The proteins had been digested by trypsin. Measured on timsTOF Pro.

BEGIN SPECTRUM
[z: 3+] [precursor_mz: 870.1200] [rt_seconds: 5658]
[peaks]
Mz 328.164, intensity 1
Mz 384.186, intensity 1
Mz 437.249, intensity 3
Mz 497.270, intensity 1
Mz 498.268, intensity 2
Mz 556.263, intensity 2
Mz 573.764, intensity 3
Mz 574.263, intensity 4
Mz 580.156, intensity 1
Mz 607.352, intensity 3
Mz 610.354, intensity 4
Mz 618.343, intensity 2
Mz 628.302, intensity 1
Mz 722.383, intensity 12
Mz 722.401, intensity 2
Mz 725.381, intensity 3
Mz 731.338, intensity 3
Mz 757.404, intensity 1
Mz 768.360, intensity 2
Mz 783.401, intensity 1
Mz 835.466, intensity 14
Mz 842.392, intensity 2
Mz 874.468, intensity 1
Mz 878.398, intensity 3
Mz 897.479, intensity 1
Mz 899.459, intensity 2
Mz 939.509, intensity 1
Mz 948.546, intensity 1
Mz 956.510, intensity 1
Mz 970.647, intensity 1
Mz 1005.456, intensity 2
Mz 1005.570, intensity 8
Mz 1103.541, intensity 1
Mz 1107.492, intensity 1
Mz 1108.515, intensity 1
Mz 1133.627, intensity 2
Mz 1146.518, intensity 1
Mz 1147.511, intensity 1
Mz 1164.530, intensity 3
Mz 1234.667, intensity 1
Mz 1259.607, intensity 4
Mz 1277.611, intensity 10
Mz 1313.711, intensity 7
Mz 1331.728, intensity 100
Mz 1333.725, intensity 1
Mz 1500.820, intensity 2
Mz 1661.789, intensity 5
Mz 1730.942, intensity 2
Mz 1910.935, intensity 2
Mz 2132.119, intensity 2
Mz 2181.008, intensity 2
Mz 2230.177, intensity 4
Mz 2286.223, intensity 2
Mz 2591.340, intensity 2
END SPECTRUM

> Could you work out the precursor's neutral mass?
From (m/z − 1.00728) × 3 we get 2607.338 Da.

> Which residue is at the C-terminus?
Arginine [R].

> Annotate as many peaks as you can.
437.249 = y(3); 607.352 = y(5); 722.383 = y(6); 835.466 = y(7); 948.546 = y(8); 1005.570 = y(9); 1133.627 = y(10); 1234.667 = y(11); 1331.728 = y(12); 1730.942 = y(16); 939.509 = y(17)(2+); 2230.177 = y(21); 731.338 = b(8); 878.398 = b(9); 1107.492 = b(11); 1164.530 = b(12); 1277.611 = b(13); 1313.711 = y(12)-H2O; 1146.518 = b(12)-H2O; 1147.511 = b(12)-NH3; 1259.607 = b(13)-H2O; 384.186 = internal PTQG; 497.270 = internal PTQGL; 610.354 = internal PTQGLL; 628.302 = internal PPSAFQ

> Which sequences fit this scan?
SSFGPPSAFQTGIPTQGLLDAVVYR - 99%

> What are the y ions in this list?
y3, y5, y6, y7, y8, y9, y10, y11, y12, y16, y17 and y21.